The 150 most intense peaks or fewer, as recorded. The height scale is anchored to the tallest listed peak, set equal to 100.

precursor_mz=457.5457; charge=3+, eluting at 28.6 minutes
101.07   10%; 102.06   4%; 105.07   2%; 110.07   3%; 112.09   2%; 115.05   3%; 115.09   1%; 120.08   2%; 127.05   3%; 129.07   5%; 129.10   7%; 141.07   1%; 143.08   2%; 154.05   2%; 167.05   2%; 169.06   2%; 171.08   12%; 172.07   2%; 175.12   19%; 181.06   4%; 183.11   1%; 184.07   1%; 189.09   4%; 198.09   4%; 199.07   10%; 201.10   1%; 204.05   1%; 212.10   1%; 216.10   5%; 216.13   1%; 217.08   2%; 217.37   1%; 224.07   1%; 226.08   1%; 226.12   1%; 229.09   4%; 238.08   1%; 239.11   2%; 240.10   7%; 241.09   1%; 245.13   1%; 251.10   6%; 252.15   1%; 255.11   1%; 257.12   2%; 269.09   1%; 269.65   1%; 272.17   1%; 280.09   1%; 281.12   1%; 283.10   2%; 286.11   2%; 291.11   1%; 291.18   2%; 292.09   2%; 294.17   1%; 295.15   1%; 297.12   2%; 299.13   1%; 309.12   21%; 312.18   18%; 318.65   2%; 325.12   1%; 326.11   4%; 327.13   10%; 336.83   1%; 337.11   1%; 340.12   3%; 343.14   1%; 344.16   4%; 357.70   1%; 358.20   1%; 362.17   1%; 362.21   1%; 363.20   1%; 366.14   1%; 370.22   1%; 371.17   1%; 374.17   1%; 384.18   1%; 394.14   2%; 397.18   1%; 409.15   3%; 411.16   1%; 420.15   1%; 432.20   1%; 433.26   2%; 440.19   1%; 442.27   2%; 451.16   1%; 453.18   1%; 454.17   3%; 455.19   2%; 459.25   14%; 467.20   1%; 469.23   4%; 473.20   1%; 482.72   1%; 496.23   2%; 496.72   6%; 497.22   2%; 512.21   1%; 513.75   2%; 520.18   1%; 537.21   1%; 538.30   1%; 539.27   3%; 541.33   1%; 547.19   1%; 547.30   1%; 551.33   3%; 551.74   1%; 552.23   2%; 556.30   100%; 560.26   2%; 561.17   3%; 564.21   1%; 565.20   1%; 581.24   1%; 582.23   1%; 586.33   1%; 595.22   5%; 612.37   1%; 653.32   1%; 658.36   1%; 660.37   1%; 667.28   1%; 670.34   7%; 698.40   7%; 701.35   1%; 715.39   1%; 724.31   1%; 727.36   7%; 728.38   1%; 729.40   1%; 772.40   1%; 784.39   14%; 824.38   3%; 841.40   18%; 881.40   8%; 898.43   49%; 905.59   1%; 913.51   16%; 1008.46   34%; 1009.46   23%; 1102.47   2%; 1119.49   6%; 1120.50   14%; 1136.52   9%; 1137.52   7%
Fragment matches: y1 +R 175.12 | y2 +H 312.18 | y3 +F 459.25 | y4 +P 556.30 | y5 +N 670.34 | y6 +G 727.36 | y7 +G 784.39 | y8 +G 841.40 | y9 +G 898.43 | y10++ +Q 513.75 | b2 +ES 217.08 | b4 +QQ 473.20 | y2-H2O 294.17 | y2-NH3 295.15 | y4-NH3 539.27 | y5-NH3 653.32 | y7-NH3++ 384.18 | y8-NH3 824.38 | y9-NH3 881.40 | b2-H2O 199.07 | b3-H2O 327.13 | b4-H2O 455.19 | b5-H2O 512.21 | a1 102.06 | a2 189.09 | GG internal 115.05 | GN internal 172.07 | SQ-H2O internal 198.09 | NP internal 212.10 | SQ internal 216.10 | GGN internal 229.09 | PF internal 245.13 | QQ internal 257.12 | GGGN internal 286.11 | SQQ internal 344.16 | QQGG internal 371.17 | NPFH internal 496.23 | imm(H) 110.07 | imm(R-NH3) 112.09 | imm(F) 120.08
ID: ESQQGGGGNPFHR
Assignment confidence: 0.99
Mods: none
Calculated mass: 1369.6123 Da
Mass error: +2.1 ppm
Explained intensity: 52%
Bond coverage: 11 of 12
Protein's organism: Homo sapiens
Precursor neutral mass: 1369.615 Da
Stretches of unproven order: E1-S2

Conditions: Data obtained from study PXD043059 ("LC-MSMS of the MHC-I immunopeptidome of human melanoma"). The sample was obtained from Homo sapiens. Sample details: extract: MHC class I immunoprecipitated peptides. Undigested sample; no protease applied. The experiment used orbitrap as its mass spectrometer.